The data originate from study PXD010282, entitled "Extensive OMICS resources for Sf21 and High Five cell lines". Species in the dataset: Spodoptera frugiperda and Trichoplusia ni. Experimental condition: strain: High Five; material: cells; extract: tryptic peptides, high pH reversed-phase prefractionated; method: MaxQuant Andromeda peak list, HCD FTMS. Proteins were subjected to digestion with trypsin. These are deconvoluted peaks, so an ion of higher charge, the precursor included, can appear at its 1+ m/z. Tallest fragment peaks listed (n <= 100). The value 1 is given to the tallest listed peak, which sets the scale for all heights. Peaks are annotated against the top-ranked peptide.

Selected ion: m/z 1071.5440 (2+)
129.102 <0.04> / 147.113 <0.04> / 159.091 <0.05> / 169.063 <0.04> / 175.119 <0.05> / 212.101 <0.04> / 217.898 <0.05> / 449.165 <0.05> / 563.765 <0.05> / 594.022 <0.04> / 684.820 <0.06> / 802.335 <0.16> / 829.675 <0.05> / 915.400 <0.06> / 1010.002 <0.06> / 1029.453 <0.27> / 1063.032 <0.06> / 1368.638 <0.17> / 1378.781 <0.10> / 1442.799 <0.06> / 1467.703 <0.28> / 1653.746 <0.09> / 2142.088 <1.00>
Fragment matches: 147.113 [y1 +K], 802.335 [b7], 915.400 [b8 +L], 1029.453 [b9 +N], 563.765 [b10++ +P], 1368.638 [b12 +LE], 684.820 [b12++], 1467.703 [b13 +V], 129.102 [y1-H2O], 1063.032 [prec-NH3++], 2142.088 [prec], 212.101 [internal NP], 159.091 [immonium W]
Candidate: RGTQEDDLNPLEVWQTIK, 90%
Modified residues: none
Elemental formula: C93H148N26O32
Calculated mass: 2141.0753 Da
Share of listed intensity explained: 80%
Source protein: E3 ubiquitin-protein ligase (LOC113500132, A0A7E5W7Z3)
Residues: 1517-1534
Taxon: Trichoplusia ni
Measured neutral mass: 2141.073 Da